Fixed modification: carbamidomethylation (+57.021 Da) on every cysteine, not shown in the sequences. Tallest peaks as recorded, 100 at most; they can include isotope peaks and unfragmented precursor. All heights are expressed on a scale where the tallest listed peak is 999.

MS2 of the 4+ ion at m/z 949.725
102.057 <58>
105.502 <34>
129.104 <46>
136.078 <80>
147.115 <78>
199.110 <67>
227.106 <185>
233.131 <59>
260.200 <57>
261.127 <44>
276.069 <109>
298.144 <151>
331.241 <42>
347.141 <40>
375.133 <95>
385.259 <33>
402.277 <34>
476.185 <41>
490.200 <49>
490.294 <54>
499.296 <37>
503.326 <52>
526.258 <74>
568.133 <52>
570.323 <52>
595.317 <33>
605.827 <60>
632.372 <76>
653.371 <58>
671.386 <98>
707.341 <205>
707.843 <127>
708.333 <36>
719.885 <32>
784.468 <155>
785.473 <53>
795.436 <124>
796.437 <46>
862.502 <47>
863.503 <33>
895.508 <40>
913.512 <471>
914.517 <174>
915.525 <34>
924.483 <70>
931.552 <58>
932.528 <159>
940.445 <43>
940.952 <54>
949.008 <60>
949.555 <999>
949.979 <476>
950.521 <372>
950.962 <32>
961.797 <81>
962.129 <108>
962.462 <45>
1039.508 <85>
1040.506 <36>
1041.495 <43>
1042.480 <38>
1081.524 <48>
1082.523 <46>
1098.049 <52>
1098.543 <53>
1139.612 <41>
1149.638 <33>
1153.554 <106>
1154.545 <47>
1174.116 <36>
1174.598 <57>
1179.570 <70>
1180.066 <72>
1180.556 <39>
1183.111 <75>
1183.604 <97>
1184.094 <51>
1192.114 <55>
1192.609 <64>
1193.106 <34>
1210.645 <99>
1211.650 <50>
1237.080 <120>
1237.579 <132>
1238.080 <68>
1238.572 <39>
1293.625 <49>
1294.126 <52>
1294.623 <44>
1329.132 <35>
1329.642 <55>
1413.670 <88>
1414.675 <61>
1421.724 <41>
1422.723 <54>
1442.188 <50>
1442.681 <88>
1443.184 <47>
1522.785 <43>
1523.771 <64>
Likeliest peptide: KALADATLEPEAIDYINAHGTSTPYNDEYETAAIK
Est. probability: 0.99
Mods: none; Chemical formula: C167H255N41O60; Theoretical neutral mass: 3794.8163 Da; Explained intensity: 60%; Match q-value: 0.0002; Protein match: 3-oxoacyl-[acyl-carrier-protein] synthase 2 (fabF, A0A1D2KUI8); Protein positions: 284-318; Organism: Brochothrix thermosphacta; Order not fixed by the main ion series: K1-D5, A6-T7, P10-E11, Y15-I16, N17-T23, P24-Y25
Ions assigned:
  102.057 immonium E
  129.104 y1-H2O
  136.078 immonium Y
  147.115 y1
  199.110 internal TP
  227.106 internal EP
  233.131 internal PY-CO
  260.200 y2
  261.127 internal PY
  298.144 internal PEA
  331.241 y3
  402.277 y4
  490.200 internal PYND
  499.296 b5
  503.326 y5
  526.258 internal PEAID
  605.827 b12^2
  632.372 y6
  653.371 b7-H2O
  671.386 b7
  707.341 y12^2
  707.843 y12^2 isotope
  719.885 b14^2
  784.468 b8
  785.473 b8 isotope
  795.436 y7
  796.437 y7 isotope
  895.508 b9-H2O
  913.512 b9
  914.517 b9 isotope
  915.525 b9 2nd isotope
  924.483 y8
  940.445 y17-NH3^2
  940.952 y17-NH3^2 isotope
  961.797 y26^3
  962.129 y26^3 isotope
  962.462 y26^3 2nd isotope
  1039.508 y9
  1040.506 y9 isotope
  1041.495 y19^2
  1139.612 b11
  1153.554 y10
  1179.570 y21^2
  1180.066 y21^2 isotope
  1183.111 b23-H2O^2
  1183.604 b23-H2O^2 isotope
  1192.114 b23^2
  1192.609 b23^2 isotope
  1193.106 b23^2 2nd isotope
  1210.645 b12
  1211.650 b12 isotope
  1237.080 y22^2
  1237.579 y22^2 isotope
  1238.080 y22^2 2nd isotope
  1238.572 y22^2 3rd isotope
  1293.625 y23^2
  1294.126 y23^2 isotope
  1294.623 y23^2 2nd isotope
  1329.132 y24^2
  1329.642 y24^2 isotope
  1413.670 y12
  1414.675 y12 isotope
  1421.724 b14-NH3
  1422.723 b14-NH3 isotope
  1442.188 y26^2
  1442.681 y26^2 isotope
  1443.184 y26^2 2nd isotope

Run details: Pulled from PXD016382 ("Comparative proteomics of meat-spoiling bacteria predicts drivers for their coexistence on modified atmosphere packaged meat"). The protease here was trypsin. Which instrument and fragmentation? Q Exactive HF-X and HCD.